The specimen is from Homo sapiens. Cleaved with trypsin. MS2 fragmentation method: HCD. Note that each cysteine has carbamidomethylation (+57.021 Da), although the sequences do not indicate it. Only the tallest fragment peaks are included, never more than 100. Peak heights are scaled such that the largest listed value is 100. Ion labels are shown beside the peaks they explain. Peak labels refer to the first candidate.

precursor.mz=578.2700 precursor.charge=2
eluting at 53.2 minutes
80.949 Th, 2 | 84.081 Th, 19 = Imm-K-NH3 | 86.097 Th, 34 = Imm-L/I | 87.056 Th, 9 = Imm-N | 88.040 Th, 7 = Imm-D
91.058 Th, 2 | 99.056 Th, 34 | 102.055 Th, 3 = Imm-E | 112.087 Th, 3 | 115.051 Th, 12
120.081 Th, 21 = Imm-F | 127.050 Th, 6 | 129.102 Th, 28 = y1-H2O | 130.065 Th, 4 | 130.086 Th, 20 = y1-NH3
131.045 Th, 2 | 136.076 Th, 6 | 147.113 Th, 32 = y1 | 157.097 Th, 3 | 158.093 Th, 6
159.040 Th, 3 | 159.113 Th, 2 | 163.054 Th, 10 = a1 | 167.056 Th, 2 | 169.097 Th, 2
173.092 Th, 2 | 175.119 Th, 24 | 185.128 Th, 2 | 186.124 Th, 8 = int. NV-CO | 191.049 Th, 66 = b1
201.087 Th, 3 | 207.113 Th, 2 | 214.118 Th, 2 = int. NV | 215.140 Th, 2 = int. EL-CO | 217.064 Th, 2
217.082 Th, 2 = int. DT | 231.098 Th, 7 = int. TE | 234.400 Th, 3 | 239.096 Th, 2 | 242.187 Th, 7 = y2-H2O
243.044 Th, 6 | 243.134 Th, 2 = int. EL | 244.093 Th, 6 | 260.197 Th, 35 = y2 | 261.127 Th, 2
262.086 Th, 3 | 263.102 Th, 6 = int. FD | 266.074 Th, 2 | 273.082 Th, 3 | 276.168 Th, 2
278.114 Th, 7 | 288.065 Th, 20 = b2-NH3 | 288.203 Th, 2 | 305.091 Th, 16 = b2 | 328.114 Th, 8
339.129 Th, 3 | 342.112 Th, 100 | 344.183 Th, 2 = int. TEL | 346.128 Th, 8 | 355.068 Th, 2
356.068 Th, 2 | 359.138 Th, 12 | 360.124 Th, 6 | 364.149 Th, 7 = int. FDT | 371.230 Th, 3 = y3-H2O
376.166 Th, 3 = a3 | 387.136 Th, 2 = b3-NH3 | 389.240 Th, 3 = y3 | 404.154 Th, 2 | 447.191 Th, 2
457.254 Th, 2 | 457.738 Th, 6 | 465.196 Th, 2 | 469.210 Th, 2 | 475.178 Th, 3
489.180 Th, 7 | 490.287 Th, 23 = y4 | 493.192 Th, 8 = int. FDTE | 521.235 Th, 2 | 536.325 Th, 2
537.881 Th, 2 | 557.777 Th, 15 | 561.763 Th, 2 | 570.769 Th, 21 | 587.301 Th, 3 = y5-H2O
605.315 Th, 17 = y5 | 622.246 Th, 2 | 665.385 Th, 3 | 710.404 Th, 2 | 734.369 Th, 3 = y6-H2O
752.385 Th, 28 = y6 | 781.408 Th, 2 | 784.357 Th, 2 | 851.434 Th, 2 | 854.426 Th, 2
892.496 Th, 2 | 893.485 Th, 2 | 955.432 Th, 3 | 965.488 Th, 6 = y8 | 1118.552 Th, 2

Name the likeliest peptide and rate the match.
[Carbamyl]-M[Oxidation]NVFDTELK
P(correct): 0.99

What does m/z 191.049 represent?
That's b1 at m/z 191.049, in other words the first residue (M), charge 1+.

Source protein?
Sarcoplasmic/endoplasmic reticulum calcium ATPase 2 (ATP2A2, P16615), residues 452 to 460.

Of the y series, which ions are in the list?
y1, y2, y3, y4, y5, y6 and y8.

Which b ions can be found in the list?
b1 and b2.